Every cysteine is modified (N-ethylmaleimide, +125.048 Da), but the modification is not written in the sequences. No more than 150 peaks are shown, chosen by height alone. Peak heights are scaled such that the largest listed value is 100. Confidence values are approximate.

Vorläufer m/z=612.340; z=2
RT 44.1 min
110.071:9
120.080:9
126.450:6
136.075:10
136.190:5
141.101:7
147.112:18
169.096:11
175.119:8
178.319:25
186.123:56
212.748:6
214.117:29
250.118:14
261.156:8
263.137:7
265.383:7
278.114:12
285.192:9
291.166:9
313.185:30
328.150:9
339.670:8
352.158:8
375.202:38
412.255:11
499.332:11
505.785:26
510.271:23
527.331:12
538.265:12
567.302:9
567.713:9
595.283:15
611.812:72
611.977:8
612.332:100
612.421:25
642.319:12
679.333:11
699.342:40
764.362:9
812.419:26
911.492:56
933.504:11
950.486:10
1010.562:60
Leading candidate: NVVVIGHVDSGK, almost certain, 99%
Modified residues: none | Share of listed intensity explained: 44% | Measured neutral mass: 1222.665 Da | Specificity: one end was not made by the enzyme | Stretches of unproven order: N1-V2, H7-D9, S10-G11
What each peak is: 1010.562 [y10] | 186.123 [a2] | 911.492 [y9] | 699.342 [y7] | 313.185 [b3] | 214.117 [b2] | 812.419 [y8] | 505.785 [y10^2+] | 147.112 [y1] | 642.319 [y6] | 412.255 [b4] | 933.504 [b9] | 110.071 [imm. H] | 285.192 [a3] | 291.166 [y3] | 352.158 [int. HVD]

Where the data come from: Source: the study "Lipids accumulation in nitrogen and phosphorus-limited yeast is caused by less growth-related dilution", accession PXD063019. The study covers Yarrowia lipolytica and Rhodotorula toruloides. Conditions of this sample: strain: IFO0880; material: cells; method: label-free data-dependent acquisition, Orbitrap Fusion Lumos. Digestion was done with trypsin. Spectra were acquired by HCD fragmentation.